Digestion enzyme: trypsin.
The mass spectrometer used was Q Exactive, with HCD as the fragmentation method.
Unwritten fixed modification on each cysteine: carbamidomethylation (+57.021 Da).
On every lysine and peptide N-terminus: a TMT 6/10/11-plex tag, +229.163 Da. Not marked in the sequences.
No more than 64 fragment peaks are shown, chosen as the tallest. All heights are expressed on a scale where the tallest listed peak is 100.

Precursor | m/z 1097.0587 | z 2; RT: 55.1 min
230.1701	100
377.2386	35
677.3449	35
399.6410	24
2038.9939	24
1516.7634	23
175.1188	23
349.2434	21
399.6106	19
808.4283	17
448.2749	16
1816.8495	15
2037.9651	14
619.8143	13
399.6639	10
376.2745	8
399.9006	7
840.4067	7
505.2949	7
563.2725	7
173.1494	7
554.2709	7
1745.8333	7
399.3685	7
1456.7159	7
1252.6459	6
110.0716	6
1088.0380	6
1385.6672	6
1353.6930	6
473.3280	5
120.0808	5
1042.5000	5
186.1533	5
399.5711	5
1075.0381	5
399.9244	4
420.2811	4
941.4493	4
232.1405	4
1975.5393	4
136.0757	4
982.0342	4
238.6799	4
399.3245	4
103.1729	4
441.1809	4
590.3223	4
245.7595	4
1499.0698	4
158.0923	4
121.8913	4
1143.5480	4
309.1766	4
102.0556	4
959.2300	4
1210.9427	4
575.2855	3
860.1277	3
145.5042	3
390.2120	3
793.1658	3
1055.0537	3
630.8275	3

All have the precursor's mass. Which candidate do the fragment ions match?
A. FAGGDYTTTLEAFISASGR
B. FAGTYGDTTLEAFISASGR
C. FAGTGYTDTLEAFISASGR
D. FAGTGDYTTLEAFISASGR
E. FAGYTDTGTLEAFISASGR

(A)
A count of matched b and y ions gives 20 for A, 16 for B, 14 for C, 16 for D and 14 for E.

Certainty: confident
Explained peaks: 230.1701 [whole tag], 377.2386 [b(1)], 677.3449 [b(5)], 1516.7634 [y(14)], 175.1188 [y(1)], 349.2434 [a(1)], 808.4283 [y(8)], 448.2749 [b(2)], 1816.8495 [y(18)], 840.4067 [b(6)], 505.2949 [b(3)], 1745.8333 [y(17)], 1456.7159 [b(12)], 1252.6459 [y(12)], 1088.0380 [precursor-H2O^2], 1385.6672 [b(11)], 1353.6930 [y(13)], 120.0808 [F immonium], 1042.5000 [b(8)], 420.2811 [a(2)], 941.4493 [b(7)], 232.1405 [y(2)], 136.0757 [Y immonium], 590.3223 [y(6)], 158.0923 [y(1)-NH3], 1143.5480 [b(9)], 102.0556 [E immonium], 390.2120 [y(4)]